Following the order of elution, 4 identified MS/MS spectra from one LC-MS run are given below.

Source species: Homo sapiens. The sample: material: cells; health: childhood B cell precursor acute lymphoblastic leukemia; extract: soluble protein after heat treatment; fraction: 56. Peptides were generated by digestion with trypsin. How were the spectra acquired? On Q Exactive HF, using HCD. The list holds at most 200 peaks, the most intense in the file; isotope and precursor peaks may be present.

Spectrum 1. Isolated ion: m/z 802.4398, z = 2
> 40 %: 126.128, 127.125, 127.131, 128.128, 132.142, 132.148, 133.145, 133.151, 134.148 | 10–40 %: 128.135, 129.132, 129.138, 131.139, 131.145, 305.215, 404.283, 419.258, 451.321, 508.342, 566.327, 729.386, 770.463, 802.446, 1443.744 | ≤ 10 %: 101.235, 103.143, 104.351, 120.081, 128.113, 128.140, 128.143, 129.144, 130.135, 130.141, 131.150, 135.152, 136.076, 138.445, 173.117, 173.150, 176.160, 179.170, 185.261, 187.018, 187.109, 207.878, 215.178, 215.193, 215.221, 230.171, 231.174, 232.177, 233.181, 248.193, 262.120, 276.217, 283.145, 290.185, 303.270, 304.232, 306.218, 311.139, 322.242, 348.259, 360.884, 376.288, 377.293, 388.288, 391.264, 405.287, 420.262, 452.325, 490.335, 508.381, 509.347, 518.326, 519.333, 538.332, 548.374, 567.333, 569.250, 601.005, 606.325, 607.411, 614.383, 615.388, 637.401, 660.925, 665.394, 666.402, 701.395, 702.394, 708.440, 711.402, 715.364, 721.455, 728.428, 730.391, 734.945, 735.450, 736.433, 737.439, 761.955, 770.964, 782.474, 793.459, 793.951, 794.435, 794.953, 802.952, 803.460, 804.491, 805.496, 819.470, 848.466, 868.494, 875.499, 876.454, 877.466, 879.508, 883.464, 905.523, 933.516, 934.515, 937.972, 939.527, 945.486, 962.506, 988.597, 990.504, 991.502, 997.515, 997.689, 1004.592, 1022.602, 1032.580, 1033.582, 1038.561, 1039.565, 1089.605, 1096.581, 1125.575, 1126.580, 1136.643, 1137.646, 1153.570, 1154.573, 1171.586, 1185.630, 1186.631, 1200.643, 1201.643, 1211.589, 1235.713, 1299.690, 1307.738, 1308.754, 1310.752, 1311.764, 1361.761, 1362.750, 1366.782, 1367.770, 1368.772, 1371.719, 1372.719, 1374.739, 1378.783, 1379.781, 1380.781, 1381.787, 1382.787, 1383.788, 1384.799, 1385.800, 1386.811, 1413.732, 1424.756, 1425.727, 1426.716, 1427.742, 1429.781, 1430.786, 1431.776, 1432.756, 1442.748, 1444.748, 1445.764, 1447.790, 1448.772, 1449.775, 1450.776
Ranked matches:
1. [TMTpro]-NFYFNYK[TMTpro] (confident)
Assignments: y1 at 451.321, y2 at 614.383, y3 at 728.428, y4 at 875.499, y5 at 1038.561, y6 at 1185.630, b1 at 419.258, b2 at 566.327, b3 at 729.386, b4 at 876.454, b5 at 990.504, b6 at 1153.570, y3-17 at 711.402, a1 at 391.264, a2 at 538.332, a3 at 701.395, a4 at 848.466, a5 at 962.506, a6 at 1125.575, prec^2 at 802.446, imm F at 120.081, imm Y at 136.076, intact tag at 305.215, reporter ion at 126.128, reporter ion at 127.125, reporter ion at 127.131, reporter ion at 128.128, reporter ion at 128.135, reporter ion at 128.140, reporter ion at 128.143, reporter ion at 129.132, reporter ion at 129.138, reporter ion at 129.144, reporter ion at 130.135, reporter ion at 130.141, reporter ion at 131.139, reporter ion at 131.145, reporter ion at 131.150, reporter ion at 132.142, reporter ion at 132.148, reporter ion at 133.145, reporter ion at 133.151, reporter ion at 134.148, reporter ion at 135.152, intact tag isotope at 306.218, b1 isotope at 420.262, y1 isotope at 452.325, b2 isotope at 567.333, y2 isotope at 615.388, a3 isotope at 702.394, b3 isotope at 730.391, prec^2 isotope at 802.952, prec^2 2nd isotope at 803.460, b5 isotope at 991.502, y5 isotope at 1039.565, a6 isotope at 1126.580, b6 isotope at 1154.573, y6 isotope at 1186.631

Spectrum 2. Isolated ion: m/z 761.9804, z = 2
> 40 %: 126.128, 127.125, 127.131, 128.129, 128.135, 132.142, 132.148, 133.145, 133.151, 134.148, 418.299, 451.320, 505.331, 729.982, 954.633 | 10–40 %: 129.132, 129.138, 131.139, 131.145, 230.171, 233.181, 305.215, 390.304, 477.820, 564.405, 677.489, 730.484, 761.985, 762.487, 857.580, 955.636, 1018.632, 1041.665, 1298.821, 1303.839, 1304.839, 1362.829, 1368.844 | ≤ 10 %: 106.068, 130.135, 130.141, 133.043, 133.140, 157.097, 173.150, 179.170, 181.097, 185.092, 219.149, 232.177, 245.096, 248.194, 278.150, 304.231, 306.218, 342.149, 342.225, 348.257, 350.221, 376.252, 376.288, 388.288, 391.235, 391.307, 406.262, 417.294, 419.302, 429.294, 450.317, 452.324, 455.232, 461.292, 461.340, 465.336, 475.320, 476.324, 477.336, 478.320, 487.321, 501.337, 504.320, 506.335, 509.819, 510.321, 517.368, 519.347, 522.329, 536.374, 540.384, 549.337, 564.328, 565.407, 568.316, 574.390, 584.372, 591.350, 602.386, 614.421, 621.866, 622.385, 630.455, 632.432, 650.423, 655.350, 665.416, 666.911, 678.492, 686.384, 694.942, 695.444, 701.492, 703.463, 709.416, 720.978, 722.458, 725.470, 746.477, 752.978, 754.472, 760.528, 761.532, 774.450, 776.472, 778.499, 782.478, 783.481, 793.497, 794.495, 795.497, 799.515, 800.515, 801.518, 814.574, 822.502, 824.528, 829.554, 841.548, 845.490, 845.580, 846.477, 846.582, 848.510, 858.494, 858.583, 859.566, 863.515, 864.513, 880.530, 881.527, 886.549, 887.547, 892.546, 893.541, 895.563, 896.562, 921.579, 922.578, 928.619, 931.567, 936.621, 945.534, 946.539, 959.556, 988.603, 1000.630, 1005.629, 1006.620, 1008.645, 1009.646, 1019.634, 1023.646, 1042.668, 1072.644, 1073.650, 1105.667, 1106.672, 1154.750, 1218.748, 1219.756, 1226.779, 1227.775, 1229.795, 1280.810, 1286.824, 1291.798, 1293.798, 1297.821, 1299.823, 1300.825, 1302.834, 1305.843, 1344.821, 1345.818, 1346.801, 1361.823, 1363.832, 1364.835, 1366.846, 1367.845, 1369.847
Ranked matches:
1. [TMTpro]-LSPPM[Oxidation]LLK[TMTpro] (confident)
Assignments: y1 at 451.320, y2 at 564.405, y3 at 677.489, y4 at 824.528, y5 at 921.579, y5^2 at 461.292, y6 at 1018.632, y6^2 at 509.819, y7 at 1105.667, b1 at 418.299, b2 at 505.331, b3 at 602.386, b5 at 846.477, b6 at 959.556, b7 at 1072.644, y4-64 at 760.528, y5-64 at 857.580, y5-64^2 at 429.294, y6-64 at 954.633, y6-64^2 at 477.820, y7-64 at 1041.665, b2-18 at 487.321, b3-18 at 584.372, b5-64 at 782.478, b6-64 at 895.563, b7-64 at 1008.645, a1 at 390.304, a2 at 477.336, a3 at 574.390, a6 at 931.567, prec-64^2 at 729.982, prec-18^2 at 752.978, prec^2 at 761.985, int. PPM[Oxidation] at 342.149, int. PPM[Oxidation]L at 455.232, int. PPM[Oxidation]LL at 568.316, intact tag at 305.215, reporter ion at 126.128, reporter ion at 127.125, reporter ion at 127.131, reporter ion at 128.129, reporter ion at 128.135, reporter ion at 129.132, reporter ion at 129.138, reporter ion at 130.135, reporter ion at 130.141, reporter ion at 131.139, reporter ion at 131.145, reporter ion at 132.142, reporter ion at 132.148, reporter ion at 133.140, reporter ion at 133.145, reporter ion at 133.151, reporter ion at 134.148, intact tag isotope at 306.218, a1 isotope at 391.307, b1 isotope at 419.302, y1 isotope at 452.324, y6-64^2 isotope at 478.320, b2 isotope at 506.335, y6^2 isotope at 510.321, y2 isotope at 565.407, y3 isotope at 678.492, prec-64^2 isotope at 730.484, y4-64 isotope at 761.532, prec^2 isotope at 762.487, b5-64 isotope at 783.481, y5-64 isotope at 858.583, b6-64 isotope at 896.562, y5 isotope at 922.578, y6-64 isotope at 955.636, b7-64 isotope at 1009.646, y6 isotope at 1019.634, y7-64 isotope at 1042.668, b7 isotope at 1073.650, y7 isotope at 1106.672

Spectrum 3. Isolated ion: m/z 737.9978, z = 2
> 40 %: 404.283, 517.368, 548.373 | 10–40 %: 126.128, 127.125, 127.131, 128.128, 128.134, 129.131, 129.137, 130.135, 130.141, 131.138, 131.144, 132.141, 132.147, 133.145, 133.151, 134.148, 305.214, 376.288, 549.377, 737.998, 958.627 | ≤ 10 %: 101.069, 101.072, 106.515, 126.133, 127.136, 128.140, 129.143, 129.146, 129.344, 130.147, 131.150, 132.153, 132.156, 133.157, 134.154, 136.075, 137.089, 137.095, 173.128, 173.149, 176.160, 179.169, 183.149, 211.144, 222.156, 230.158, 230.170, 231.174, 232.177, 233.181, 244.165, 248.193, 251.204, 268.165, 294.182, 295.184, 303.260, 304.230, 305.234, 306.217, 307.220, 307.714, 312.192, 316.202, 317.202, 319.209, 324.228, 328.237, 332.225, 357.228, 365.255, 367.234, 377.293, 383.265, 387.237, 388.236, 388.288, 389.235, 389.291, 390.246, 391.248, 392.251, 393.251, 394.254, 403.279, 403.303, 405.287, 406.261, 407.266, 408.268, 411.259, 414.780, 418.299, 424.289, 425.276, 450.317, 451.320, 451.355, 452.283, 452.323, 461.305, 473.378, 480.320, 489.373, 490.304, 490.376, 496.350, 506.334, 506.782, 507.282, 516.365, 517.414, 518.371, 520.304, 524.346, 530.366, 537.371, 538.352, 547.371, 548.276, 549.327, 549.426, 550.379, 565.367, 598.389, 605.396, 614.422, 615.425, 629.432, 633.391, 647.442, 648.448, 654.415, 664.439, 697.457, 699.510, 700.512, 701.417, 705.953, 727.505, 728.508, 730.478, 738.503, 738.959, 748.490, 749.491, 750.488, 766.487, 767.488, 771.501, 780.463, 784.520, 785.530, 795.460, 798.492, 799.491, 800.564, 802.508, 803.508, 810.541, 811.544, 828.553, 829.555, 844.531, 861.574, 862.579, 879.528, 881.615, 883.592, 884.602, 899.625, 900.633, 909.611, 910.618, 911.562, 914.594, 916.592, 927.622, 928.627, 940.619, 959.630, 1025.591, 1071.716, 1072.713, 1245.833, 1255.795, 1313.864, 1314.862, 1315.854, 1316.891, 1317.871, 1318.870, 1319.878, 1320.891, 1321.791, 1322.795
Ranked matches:
1. [TMTpro]-VLPITVPK[TMTpro] (confident)
Assignments: y1 at 451.320, y2 at 548.373, y3 at 647.442, y4 at 748.490, y5 at 861.574, y6 at 958.627, y7 at 1071.716, b1 at 404.283, b2 at 517.368, b3 at 614.422, b4 at 727.505, b5 at 828.553, b6 at 927.622, y2-18 at 530.366, y3-18 at 629.432, y4-18 at 730.478, y6-18 at 940.619, b5-18 at 810.541, b6-18 at 909.611, a1 at 376.288, a2 at 489.373, a4 at 699.510, a6 at 899.625, prec^2 at 737.998, int. LP-28 at 183.149, int. LP at 211.144, int. PIT-18 at 294.182, int. PIT at 312.192, int. LPI at 324.228, int. PITV at 411.259, int. LPIT at 425.276, intact tag at 305.214, reporter ion at 126.128, reporter ion at 126.133, reporter ion at 127.125, reporter ion at 127.131, reporter ion at 127.136, reporter ion at 128.128, reporter ion at 128.134, reporter ion at 128.140, reporter ion at 129.131, reporter ion at 129.137, reporter ion at 129.143, reporter ion at 129.146, reporter ion at 130.135, reporter ion at 130.141, reporter ion at 130.147, reporter ion at 131.138, reporter ion at 131.144, reporter ion at 131.150, reporter ion at 132.141, reporter ion at 132.147, reporter ion at 132.153, reporter ion at 133.145, reporter ion at 133.151, reporter ion at 133.157, reporter ion at 134.148, reporter ion at 134.154, int. PIT-18 isotope at 295.184, intact tag isotope at 306.217, intact tag 2nd isotope at 307.220, a1 isotope at 377.293, b1 isotope at 405.287, y1 isotope at 452.323, a2 isotope at 490.376, b2 isotope at 518.371, y2 isotope at 549.377, y2 2nd isotope at 550.379, b3 isotope at 615.425, y3 isotope at 648.448, a4 isotope at 700.512, b4 isotope at 728.508, prec^2 isotope at 738.503, y4 isotope at 749.491, b5-18 isotope at 811.544, b5 isotope at 829.555, y5 isotope at 862.579, a6 isotope at 900.633, b6-18 isotope at 910.618, b6 isotope at 928.627, y6 isotope at 959.630, y7 isotope at 1072.713
Apparently also in the isolation window: [TMTpro]-TNLFVFK[TMTpro]/2 at m/z 738.96, with b2 at 520.304, y2 at 598.389, b3 at 633.391, y3 at 697.457, b4 at 780.463, y4 at 844.531, b5 at 879.528

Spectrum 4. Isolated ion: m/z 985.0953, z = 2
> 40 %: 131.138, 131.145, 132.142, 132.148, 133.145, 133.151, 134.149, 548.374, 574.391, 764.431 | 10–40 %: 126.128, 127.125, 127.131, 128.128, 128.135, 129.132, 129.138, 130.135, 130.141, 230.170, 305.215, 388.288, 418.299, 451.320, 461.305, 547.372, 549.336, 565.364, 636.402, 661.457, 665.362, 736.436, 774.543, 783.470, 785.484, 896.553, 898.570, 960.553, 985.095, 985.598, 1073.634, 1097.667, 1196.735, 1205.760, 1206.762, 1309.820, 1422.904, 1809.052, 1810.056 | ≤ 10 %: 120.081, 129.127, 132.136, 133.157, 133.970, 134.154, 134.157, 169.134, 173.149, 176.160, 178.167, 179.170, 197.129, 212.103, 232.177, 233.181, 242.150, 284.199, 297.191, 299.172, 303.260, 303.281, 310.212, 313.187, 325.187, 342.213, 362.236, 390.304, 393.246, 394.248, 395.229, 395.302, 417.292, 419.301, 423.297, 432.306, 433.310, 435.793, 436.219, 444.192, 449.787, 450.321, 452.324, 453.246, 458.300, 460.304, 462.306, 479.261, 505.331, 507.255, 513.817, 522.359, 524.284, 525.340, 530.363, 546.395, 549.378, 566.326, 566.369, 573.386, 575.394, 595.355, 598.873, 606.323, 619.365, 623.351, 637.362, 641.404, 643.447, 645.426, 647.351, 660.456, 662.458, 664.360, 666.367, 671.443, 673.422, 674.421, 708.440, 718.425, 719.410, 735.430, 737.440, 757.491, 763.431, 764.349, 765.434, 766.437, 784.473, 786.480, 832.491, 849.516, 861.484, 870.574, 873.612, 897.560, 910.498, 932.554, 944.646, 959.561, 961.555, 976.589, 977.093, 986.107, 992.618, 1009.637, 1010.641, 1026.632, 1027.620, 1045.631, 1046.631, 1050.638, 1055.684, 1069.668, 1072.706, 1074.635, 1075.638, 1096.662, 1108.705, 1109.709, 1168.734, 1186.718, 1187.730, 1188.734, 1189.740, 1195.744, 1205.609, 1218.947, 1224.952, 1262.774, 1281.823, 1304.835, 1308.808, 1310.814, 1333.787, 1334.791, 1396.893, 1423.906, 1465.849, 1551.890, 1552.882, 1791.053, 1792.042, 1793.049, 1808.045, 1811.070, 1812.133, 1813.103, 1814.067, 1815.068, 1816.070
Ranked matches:
1. [TMTpro]-LSC[Carbamidomethyl]VPVLIFANK[TMTpro] (confident)
Assignments: y1 at 451.320, y2 at 565.364, y3 at 636.402, y4 at 783.470, y5 at 896.553, y6 at 1009.637, y7 at 1108.705, y8 at 1205.760, y9 at 1304.835, y11 at 1551.890, b1 at 418.299, b2 at 505.331, b3 at 665.362, b4 at 764.431, b5 at 861.484, b6 at 960.553, b7 at 1073.634, b8 at 1186.718, b9 at 1333.787, y1-18 at 433.310, y6-17 at 992.618, b3-18 at 647.351, a1 at 390.304, a3 at 637.362, a4 at 736.436, a6 at 932.554, prec-17^2 at 976.589, prec^2 at 985.095, int. PVL at 310.212, int. PVLI at 423.297, int. SC[Carbamidomethyl]VP at 444.192, int. PVLIFA at 641.404, imm F at 120.081, intact tag at 305.215, reporter ion at 126.128, reporter ion at 127.125, reporter ion at 127.131, reporter ion at 128.128, reporter ion at 128.135, reporter ion at 129.127, reporter ion at 129.132, reporter ion at 129.138, reporter ion at 130.135, reporter ion at 130.141, reporter ion at 131.138, reporter ion at 131.145, reporter ion at 132.136, reporter ion at 132.142, reporter ion at 132.148, reporter ion at 133.145, reporter ion at 133.151, reporter ion at 133.157, reporter ion at 134.149, reporter ion at 134.154, reporter ion at 134.157, b1 isotope at 419.301, y1 isotope at 452.324, y2 isotope at 566.369, b3 isotope at 666.367, a4 isotope at 737.440, b4 isotope at 765.434, b4 2nd isotope at 766.437, y4 isotope at 784.473, y5 isotope at 897.560, b6 isotope at 961.555, prec-17^2 isotope at 977.093, prec^2 isotope at 985.598, prec^2 2nd isotope at 986.107, y6 isotope at 1010.641, b7 isotope at 1074.635, b7 2nd isotope at 1075.638, y7 isotope at 1109.709, b8 isotope at 1187.730, b8 2nd isotope at 1188.734, b8 3rd isotope at 1189.740, y8 isotope at 1206.762, b9 isotope at 1334.791, y11 isotope at 1552.882